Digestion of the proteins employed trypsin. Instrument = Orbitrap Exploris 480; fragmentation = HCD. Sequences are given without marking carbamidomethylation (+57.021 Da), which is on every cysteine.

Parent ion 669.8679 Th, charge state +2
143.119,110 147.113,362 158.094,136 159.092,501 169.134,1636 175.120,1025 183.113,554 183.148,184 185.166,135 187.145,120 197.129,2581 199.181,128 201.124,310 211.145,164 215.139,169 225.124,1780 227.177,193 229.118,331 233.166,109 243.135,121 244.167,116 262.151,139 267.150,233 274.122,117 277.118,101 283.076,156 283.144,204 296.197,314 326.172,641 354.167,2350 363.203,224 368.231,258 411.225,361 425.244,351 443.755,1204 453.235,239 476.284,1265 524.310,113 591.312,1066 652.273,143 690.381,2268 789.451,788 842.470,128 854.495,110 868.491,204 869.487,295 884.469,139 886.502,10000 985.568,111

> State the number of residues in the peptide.
12 amino acid residues.

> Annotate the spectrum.
y1 at 175.120, y2 at 262.151, y3 at 363.203, y4 at 476.284, y5 at 591.312, y6 at 690.381, y7 at 789.451, y8 at 886.502, y8 2+ at 443.755, y9 at 985.568, b2 at 225.124, b3 at 354.167, b4 at 453.235, y1-NH3 at 158.094, y8-H2O at 868.491, a2 at 197.129, a3 at 326.172, a4 at 425.244, LT-CO internal at 187.145, EV-CO internal at 201.124, LT internal at 215.139, EV internal at 229.118, LE internal at 243.135, VPV internal at 296.197, PVVD internal at 411.225, PVVDL internal at 524.310

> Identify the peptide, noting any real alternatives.
1. [-17.0265]-QLEVPVVDLTSR, 0.99

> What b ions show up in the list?
b2, b3 and b4.

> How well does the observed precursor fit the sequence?
Expected m/z 669.8668; deviation +1.6 ppm.

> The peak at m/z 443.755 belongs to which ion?
Identity of m/z 443.755: y8 2+ - the last 8 residues (PVVDLTSR), charge 2+.

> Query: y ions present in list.
y1, y2, y3, y4, y5, y6, y7, y8 and y9.